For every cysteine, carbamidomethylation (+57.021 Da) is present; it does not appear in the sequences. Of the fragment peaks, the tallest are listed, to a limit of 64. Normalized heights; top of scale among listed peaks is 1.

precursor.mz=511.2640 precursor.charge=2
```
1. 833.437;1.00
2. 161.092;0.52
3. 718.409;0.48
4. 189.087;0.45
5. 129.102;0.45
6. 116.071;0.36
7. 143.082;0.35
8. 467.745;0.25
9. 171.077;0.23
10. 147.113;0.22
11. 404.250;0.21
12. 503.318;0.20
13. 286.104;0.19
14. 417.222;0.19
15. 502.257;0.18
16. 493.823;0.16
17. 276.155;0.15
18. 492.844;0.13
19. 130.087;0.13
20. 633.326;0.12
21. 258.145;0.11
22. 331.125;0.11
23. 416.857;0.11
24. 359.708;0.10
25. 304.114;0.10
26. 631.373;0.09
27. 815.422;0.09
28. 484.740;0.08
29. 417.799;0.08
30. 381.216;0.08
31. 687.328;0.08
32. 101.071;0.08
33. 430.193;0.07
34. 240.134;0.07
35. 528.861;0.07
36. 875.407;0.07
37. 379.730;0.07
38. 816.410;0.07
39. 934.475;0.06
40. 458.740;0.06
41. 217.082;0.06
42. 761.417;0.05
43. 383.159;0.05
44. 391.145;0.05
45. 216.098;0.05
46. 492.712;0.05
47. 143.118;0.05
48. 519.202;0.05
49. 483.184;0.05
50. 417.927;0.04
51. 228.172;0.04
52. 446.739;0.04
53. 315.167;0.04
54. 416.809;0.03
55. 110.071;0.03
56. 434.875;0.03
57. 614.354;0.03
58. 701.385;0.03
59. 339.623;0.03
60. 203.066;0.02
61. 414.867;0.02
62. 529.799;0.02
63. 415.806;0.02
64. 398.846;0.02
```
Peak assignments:
147.113: y1
276.155: y2
404.250: y3
503.318: y4
631.373: y5
718.409: y6
359.708: y6 2+
833.437: y7
417.222: y7 2+
934.475: y8
467.745: y8 2+
189.087: b2
304.114: b3
391.145: b4
519.202: b5
875.407: b8
129.102: y1-H2O
130.087: y1-NH3
258.145: y2-H2O
614.354: y5-NH3
701.385: y6-NH3
815.422: y7-H2O
816.410: y7-NH3
458.740: y8-H2O 2+
171.077: b2-H2O
286.104: b3-H2O
161.092: a2
502.257: prec-H2O 2+
203.066: int. DS
216.098: int. SQ
217.082: int. TD
228.172: int. VK
315.167: int. SQV
331.125: int. DSQ
430.193: int. DSQV
101.071: immonium Q
Matches:
1. STDSQVKEK | very strong
Theoretical neutral mass: 1020.5088 Da; Precursor error: +4.6 ppm; Explained intensity: 73%; Source protein: 1-phosphatidylinositol 3-phosphate 5-kinase (PIKFYVE, Q9Y2I7); Observed mass: 1020.513 Da; Residues the ladder does not order: none

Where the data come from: The analysed material came from Homo sapiens. Sample details: strain: SUP-B15; material: cells; extract: HLA class I bound peptides (immunoprecipitation); method: Q Exactive. Spectra were acquired by HCD fragmentation.